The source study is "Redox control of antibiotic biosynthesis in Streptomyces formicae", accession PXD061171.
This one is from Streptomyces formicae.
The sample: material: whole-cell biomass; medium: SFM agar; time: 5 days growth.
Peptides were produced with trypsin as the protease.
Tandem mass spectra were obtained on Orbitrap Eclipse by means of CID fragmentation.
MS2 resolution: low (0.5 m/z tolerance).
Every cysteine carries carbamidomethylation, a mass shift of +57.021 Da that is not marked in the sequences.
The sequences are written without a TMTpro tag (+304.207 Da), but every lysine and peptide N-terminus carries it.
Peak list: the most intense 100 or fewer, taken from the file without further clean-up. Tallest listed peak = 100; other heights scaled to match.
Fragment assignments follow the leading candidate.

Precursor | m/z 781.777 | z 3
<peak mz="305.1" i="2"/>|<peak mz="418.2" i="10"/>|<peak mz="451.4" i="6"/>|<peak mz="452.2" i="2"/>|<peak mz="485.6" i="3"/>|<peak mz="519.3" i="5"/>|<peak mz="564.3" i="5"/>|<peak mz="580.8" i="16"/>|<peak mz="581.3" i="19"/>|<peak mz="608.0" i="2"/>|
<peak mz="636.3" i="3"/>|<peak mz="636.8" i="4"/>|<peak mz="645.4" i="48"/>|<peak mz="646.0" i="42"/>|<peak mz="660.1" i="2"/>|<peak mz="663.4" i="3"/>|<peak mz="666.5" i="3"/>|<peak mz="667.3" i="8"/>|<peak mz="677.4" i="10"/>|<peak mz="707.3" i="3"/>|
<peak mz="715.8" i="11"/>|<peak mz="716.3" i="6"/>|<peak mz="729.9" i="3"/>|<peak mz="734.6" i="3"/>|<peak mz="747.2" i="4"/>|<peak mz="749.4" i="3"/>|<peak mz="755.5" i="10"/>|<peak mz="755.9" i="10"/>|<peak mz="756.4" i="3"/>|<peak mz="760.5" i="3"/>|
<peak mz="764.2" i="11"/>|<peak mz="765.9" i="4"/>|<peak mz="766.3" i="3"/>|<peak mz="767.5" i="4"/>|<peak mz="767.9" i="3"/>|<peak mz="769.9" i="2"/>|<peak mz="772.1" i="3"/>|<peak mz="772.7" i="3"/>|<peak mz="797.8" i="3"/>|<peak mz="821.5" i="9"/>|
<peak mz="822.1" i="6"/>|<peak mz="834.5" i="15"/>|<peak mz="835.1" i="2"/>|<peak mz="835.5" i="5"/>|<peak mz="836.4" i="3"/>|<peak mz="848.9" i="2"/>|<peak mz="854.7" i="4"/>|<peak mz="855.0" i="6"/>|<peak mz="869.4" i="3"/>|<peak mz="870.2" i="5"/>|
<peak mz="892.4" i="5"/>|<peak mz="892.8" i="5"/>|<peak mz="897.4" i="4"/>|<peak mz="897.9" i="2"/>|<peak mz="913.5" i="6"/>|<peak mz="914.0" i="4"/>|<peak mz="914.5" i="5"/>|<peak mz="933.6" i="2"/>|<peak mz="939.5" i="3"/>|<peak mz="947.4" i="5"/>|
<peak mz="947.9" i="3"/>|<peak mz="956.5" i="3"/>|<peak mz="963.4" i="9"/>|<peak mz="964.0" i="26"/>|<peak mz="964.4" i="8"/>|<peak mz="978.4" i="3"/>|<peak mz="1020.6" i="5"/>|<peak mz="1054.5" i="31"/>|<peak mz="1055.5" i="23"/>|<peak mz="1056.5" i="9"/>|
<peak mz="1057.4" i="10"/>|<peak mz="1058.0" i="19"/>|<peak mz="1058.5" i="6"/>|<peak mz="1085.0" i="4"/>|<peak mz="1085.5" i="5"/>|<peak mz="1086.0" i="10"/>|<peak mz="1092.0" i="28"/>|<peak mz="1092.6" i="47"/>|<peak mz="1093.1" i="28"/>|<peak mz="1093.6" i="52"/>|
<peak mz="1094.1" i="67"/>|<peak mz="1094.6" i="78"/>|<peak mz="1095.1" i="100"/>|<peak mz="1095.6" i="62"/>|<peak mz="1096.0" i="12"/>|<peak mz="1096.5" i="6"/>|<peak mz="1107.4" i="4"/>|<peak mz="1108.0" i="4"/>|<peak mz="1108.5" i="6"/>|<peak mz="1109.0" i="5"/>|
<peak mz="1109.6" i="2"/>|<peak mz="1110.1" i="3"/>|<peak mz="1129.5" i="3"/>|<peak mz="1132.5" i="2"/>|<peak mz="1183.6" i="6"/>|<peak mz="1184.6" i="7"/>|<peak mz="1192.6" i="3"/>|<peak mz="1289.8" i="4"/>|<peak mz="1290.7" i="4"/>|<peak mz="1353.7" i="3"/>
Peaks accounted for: 451.4 y1, 834.5 y5, 581.3 y8++, 1289.8 y9, 645.4 y9++, 964.0 y15++, 418.2 b1, 519.3 b2, 939.5 b6, 1054.5 b7, 1183.6 b8, 1353.7 b10, 755.5 b11++, 677.4 b4 or b10++, 452.2 y1 isotope, 1055.5 b7 isotope
Candidates, best first:
1) LTSAVYDEGLRPASQK	90%
Molecular formula: C91[13C]14H173N23[15N]4O32
Monoisotopic mass: 2342.3091 Da
Share of listed intensity explained: 20%
Species: Streptomyces formicae
Order not shown by the fragments: S3-Y6, G9-L10, P12-Q15